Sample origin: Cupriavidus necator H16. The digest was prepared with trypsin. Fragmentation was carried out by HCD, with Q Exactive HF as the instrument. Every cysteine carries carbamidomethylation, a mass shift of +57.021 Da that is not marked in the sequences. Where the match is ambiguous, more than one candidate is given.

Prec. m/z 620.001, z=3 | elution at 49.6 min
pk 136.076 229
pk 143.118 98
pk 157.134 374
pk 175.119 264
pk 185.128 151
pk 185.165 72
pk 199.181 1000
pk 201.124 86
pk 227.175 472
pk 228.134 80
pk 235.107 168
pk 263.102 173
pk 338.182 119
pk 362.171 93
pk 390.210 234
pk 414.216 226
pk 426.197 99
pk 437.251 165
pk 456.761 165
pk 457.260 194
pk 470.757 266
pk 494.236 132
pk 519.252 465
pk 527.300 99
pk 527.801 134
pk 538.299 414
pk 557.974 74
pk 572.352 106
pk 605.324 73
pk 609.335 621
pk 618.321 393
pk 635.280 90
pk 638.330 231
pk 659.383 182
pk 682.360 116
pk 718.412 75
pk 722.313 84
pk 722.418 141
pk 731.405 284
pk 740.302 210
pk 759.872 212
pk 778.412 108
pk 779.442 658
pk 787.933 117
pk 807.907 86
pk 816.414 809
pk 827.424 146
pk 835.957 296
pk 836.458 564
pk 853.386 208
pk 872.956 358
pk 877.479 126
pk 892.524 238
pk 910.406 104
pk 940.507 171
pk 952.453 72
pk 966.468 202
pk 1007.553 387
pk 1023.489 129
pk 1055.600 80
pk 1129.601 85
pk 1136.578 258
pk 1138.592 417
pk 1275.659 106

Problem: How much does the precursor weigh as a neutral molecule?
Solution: (m/z − 1.00728) × 3 = 1856.981 Da.

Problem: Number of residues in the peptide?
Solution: Number of residues: 16.

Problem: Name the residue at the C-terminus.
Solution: Residue: arginine (R).

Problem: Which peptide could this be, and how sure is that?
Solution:
#1 ILLNEHMDIGLATVYR (confidence 99%)

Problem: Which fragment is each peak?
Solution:
m/z 199.181: a2
m/z 816.414: y14^2+
m/z 779.442: y7
m/z 609.335: y5
m/z 227.175: b2
m/z 1138.592: y10
m/z 538.299: y4
m/z 1007.553: y9
m/z 157.134: LA-CO internal
m/z 872.956: y15^2+
m/z 175.119: y1
m/z 1136.578: b10
m/z 892.524: y8
m/z 638.330: y11^2+
m/z 136.076: imm Y
m/z 759.872: y13^2+
m/z 966.468: b8
m/z 437.251: y3
m/z 185.128: LA internal
m/z 722.418: y6
m/z 494.236: LNEH internal
m/z 338.182: y2
m/z 1275.659: y11
m/z 807.907: y14-NH3^2+
m/z 201.124: TV internal
m/z 228.134: LN internal